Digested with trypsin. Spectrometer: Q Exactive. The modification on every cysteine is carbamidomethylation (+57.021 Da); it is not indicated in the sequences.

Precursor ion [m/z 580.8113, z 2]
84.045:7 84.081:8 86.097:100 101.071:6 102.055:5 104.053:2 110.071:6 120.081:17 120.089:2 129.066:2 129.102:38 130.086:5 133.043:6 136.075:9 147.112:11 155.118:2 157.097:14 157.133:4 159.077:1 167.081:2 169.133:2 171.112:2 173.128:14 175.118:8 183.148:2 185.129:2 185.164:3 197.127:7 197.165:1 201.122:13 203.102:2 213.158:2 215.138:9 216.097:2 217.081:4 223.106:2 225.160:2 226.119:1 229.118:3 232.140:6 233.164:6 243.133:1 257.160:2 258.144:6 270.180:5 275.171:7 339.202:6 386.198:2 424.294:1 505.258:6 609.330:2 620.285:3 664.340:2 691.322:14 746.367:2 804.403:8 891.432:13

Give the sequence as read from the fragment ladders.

Precursor m/z = 580.8113, charge = 2+, neutral mass = 1159.608 Da.

Here is the y series, read from the C-terminus and starting from water plus a proton (19.018):
y1 147.112: +128.094 = K
y2 275.171: +128.059 = Q
y4 505.258: +230.087 = a gap, perhaps E + T
y5 620.285: +115.027 = D
y6 691.322: +71.037 = A
y7 804.403: +113.081 = L/I
y8 891.432: +87.029 = S
MH+ exceeds the last y ion by 269.18, corresponding to a gap, perhaps L/I + R

b series, reading in from the N-terminus, initial value a proton (1.007):
b ion 157.097: +156.090 = a gap, perhaps R, or G + V
b ion 270.180: +113.083 = L/I

From these steps alone: (156.090 Da)LSLAD(230.087 Da)QK. L is written for L/I.

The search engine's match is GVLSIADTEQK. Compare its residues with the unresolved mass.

- GV: calculated 156.090, observed 156.090
- TE: calculated 230.090, observed 230.087
Whole peptide: calculated 1159.608 Da, measured 1159.608.

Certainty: confident
Explained peaks: 147.112: y1; 275.171: y2; 505.258: y4; 620.285: y5; 691.322: y6; 804.403: y7; 891.432: y8; 157.097: b2; 270.180: b3; 130.086: y1-17; 257.160: y2-18; 258.144: y2-17; 386.198: y3-18; 339.202: b4-18; 129.102: a2; 157.133: internal-IA-28; 173.128: internal-LS-28; 185.129: internal-IA; 185.164: internal-VL-28; 201.122: internal-LS; 213.158: internal-VL; 217.081: internal-DT; 84.045: E-18 immonium; 84.081: K-17 immonium; 86.097: L/I immonium; 101.071: Q immonium; 102.055: E immonium